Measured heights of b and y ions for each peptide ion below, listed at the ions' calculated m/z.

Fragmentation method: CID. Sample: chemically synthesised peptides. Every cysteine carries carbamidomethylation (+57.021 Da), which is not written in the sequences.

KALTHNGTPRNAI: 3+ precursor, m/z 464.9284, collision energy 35
[132.102,0.52] = y(1),[157.115,0.37] = b(3)^2,[200.139,1.01] = b(2),[203.139,0.57] = y(2),[237.145,0.17] = y(4)^2,[276.169,11.55] = b(5)^2,[285.672,11.58] = y(5)^2,[313.223,0.86] = b(3),[317.182,0.67] = y(3),[333.190,18.87] = b(6)^2,
[336.195,1.41] = y(6)^2,[361.701,8.56] = b(7)^2,[412.225,33.89] = b(8)^2,[414.271,3.40] = b(4),[421.728,23.94] = y(8)^2,[460.751,0.01] = b(9)^2,[473.283,2.24] = y(4),[490.257,8.83] = y(9)^2,[540.781,6.27] = y(10)^2,[551.330,17.30] = b(5),
[570.336,100.00] = y(5),[595.823,2.29] = b(11)^2,[597.323,16.11] = y(11)^2,[631.342,24.18] = b(12)^2,[632.841,83.30] = y(12)^2,[665.373,0.42] = b(6),[671.383,8.00] = y(6),[722.394,0.60] = b(7),[728.405,21.37] = y(7),[823.442,1.84] = b(8),
[842.448,9.73] = y(8),[920.495,0.01] = b(9),[979.507,0.30] = y(9),[1080.554,0.23] = y(10)

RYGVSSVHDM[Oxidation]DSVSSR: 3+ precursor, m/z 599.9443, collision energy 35
[175.095,1.04] = y(3)^2,[175.119,1.04] = y(1),[189.100,0.16] = b(3)^2,[238.634,0.09] = b(4)^2,[262.151,1.69] = y(2),[268.145,0.27] = y(5)^2,[282.150,0.11] = b(5)^2,[320.172,0.55] = b(2),[325.659,0.44] = y(6)^2,[325.666,0.44] = b(6)^2,
[349.183,10.65] = y(3),[375.201,0.48] = b(7)^2,[377.193,1.68] = b(3),[399.177,0.63] = y(7)^2,[443.730,23.91] = b(8)^2,[448.251,10.31] = y(4),[456.690,1.87] = y(8)^2,[476.262,4.95] = b(4),[501.244,49.07] = b(9)^2,[525.219,46.12] = y(9)^2,
[535.283,43.85] = y(5),[563.294,6.79] = b(5),[574.754,20.13] = y(10)^2,[574.761,20.13] = b(10)^2,[618.270,1.99] = y(11)^2,[632.275,45.29] = b(11)^2,[650.310,34.86] = y(6),[650.326,34.86] = b(6),[661.786,5.26] = y(12)^2,[675.791,6.07] = b(12)^2,
[711.320,3.96] = y(13)^2,[725.325,5.25] = b(13)^2,[739.831,4.66] = y(14)^2,[749.394,100.00] = b(7),[768.841,6.10] = b(14)^2,[797.346,22.89] = y(7),[812.357,2.95] = b(15)^2,[821.362,16.02] = y(15)^2,[886.453,8.35] = b(8),[912.373,40.72] = y(8),
[1001.480,1.93] = b(9),[1049.432,7.31] = y(9),[1148.500,0.21] = y(10),[1148.515,0.21] = b(10),[1235.532,0.21] = y(11),[1263.542,0.25] = b(11)

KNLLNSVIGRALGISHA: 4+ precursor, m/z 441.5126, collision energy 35
[214.119,0.16] = y(4)^2,[227.114,0.99] = y(2),[235.160,0.21] = b(4)^2,[242.629,0.28] = y(5)^2,[243.145,0.21] = b(2),[275.496,0.06] = y(8)^3,[292.182,0.48] = b(5)^2,[294.503,0.20] = y(9)^3,[299.171,0.11] = y(6)^2,[314.146,0.88] = y(3),
[332.198,9.20] = y(10)^3,[335.698,3.03] = b(6)^2,[356.229,1.34] = b(3),[365.221,3.13] = y(11)^3,[365.893,3.13] = b(10)^3,[385.232,9.22] = b(7)^2,[389.572,0.19] = b(11)^3,[394.231,1.27] = y(12)^3,[441.251,0.10] = y(9)^2,[441.774,0.07] = b(8)^2,
[446.273,0.05] = b(13)^3,[469.313,1.75] = b(4),[470.285,0.56] = b(9)^2,[484.251,1.18] = y(5),[497.793,100.00] = y(10)^2,[507.635,0.11] = y(15)^3,[545.649,0.36] = y(16)^3,[547.327,2.16] = y(11)^2,[548.335,2.28] = b(10)^2,[558.665,0.29] = b(16)^3,
[583.356,1.68] = b(5),[590.844,1.04] = y(12)^2,[640.396,0.45] = b(12)^2,[647.865,0.25] = y(13)^2,[668.373,0.24] = y(7),[670.388,4.52] = b(6),[704.407,0.05] = y(14)^2,[725.449,0.03] = b(14)^2,[769.457,2.73] = b(7),[837.494,0.01] = b(16)^2,
[881.495,0.01] = y(9),[882.541,0.01] = b(8)

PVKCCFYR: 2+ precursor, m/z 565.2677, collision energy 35
[175.119,3.27] = y(1),[197.128,8.92] = b(2),[243.131,0.72] = b(4)^2,[325.223,5.27] = b(3),[338.182,2.86] = y(2),[403.160,2.17] = y(5)^2,[467.207,100.00] = y(6)^2,[478.212,2.28] = b(7)^2,[485.251,16.80] = y(3),[485.254,16.80] = b(4),
[516.741,34.77] = y(7)^2,[645.281,20.75] = y(4),[645.285,20.75] = b(5),[792.353,2.01] = b(6),[805.312,76.51] = y(5),[933.407,49.56] = y(6),[955.416,5.77] = b(7),[1032.475,4.97] = y(7)

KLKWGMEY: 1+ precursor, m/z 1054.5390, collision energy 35
[311.124,0.22] = y(2),[370.281,7.39] = b(3),[442.164,0.90] = y(3),[499.186,0.81] = y(4),[556.361,7.10] = b(4),[613.382,6.67] = b(5),[685.265,16.98] = y(5),[744.423,33.01] = b(6),[813.360,62.16] = y(6),[873.465,100.00] = b(7),
[926.444,27.22] = y(7)

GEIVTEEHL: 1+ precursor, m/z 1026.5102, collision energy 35
[300.155,0.64] = b(3),[398.203,9.44] = y(3),[399.224,1.42] = b(4),[500.271,1.99] = b(5),[527.246,8.26] = y(4),[628.294,25.66] = y(5),[629.314,5.44] = b(6),[727.362,13.92] = y(6),[758.357,11.46] = b(7),[840.446,19.46] = y(7),
[895.416,100.00] = b(8),[969.489,0.62] = y(8)

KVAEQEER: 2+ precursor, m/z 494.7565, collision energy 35
[175.119,10.67] = y(1),[228.171,5.10] = b(2),[281.135,1.57] = y(4)^2,[299.208,1.93] = b(3),[304.162,46.44] = y(2),[345.656,1.72] = y(5)^2,[381.175,6.46] = y(6)^2,[407.701,0.98] = b(7)^2,[428.250,6.34] = b(4),[430.709,10.03] = y(7)^2,
[433.204,5.90] = y(3),[556.309,3.27] = b(5),[561.263,17.74] = y(4),[685.352,29.96] = b(6),[690.305,15.80] = y(5),[761.342,100.00] = y(6),[814.394,6.82] = b(7),[860.411,66.75] = y(7)